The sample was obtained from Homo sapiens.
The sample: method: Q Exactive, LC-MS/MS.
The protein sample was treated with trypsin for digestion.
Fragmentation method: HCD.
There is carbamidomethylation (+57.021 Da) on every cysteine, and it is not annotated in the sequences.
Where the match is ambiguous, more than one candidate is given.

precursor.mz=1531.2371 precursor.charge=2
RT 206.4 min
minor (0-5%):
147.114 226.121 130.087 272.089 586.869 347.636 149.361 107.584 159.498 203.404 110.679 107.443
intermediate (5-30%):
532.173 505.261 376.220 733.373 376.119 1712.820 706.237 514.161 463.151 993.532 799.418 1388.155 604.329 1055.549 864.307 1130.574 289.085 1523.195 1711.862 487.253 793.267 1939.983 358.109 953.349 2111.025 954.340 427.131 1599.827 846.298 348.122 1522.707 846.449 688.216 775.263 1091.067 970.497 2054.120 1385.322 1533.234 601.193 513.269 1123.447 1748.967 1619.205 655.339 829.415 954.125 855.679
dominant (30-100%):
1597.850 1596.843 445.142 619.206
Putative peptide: [Acetyl]-MDSSSSSSAAGLGAVDPQLQHFIEVETQK
Est. probability: 99%
PTMs: acetylation on the N-terminus
Backbone bonds with an ion: 15 of 28
Source protein: Mitochondrial import inner membrane translocase subunit Tim8 A (TIMM8A, O60220)
Protein's organism: Homo sapiens
Order not shown by the fragments: M1-D2, S5-A10, G11-L12, G13-V15, P17-Q20, T27-Q28
Identified fragments: y1-NH3 at 130.087, y1 at 147.114, internal PQ at 226.121, b2 at 289.085, a3 at 348.122, b3-H2O at 358.109, b3 at 376.119, y3 at 376.220, b4-H2O at 445.142, b4 at 463.151, y4-H2O at 487.253, y4 at 505.261, b5-H2O at 532.173, y5 at 604.329, b6-H2O at 619.206, b7-H2O at 706.237, y6 at 733.373, b8-H2O at 793.267, y7-NH3 at 829.415, y7 at 846.449, b9-H2O at 864.307, b10 at 953.349, y8 at 993.532, b12 at 1123.447, y9 at 1130.574, p-NH3(2+) at 1522.707, y13 at 1596.843, y13 13C at 1597.850, y14 at 1711.862